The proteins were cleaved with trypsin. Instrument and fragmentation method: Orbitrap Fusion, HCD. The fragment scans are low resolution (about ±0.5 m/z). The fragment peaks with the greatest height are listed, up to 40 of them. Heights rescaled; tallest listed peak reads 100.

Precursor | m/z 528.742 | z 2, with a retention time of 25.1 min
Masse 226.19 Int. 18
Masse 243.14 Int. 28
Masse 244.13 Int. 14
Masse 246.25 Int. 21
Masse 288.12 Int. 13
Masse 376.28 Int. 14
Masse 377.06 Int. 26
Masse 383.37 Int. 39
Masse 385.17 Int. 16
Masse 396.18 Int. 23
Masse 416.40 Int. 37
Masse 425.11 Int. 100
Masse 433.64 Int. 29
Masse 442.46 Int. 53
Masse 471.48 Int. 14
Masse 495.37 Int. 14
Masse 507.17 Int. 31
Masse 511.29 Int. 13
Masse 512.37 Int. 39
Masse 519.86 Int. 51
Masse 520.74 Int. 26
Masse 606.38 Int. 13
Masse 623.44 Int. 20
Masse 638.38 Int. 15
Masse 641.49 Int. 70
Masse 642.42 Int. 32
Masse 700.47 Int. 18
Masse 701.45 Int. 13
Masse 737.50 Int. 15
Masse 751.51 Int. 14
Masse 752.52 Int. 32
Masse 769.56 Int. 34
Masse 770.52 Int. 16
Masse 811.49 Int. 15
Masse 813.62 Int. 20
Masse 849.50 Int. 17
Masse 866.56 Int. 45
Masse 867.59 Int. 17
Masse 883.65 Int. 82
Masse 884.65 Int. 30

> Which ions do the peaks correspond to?
mz,ion
883.65,y7+
641.49,y5+
442.46,y7++
519.86,p-H2O++
512.37,y4+
383.37,y3+
416.40,b3+
769.56,y6+
642.42,y5+ iso1
884.65,y7+ iso1
246.25,y2+
623.44,y5-H2O+
770.52,y6+ iso1
811.49,b6+
751.51,y6-H2O+
495.37,y4-NH3+
288.12,b2+

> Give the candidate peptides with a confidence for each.
[Acetyl]-MNQEEHVK (almost certain)

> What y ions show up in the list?
y2, y3, y4, y5, y6 and y7.

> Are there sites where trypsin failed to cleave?
Missed cleavages: none.

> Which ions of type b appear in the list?
b2, b3 and b6.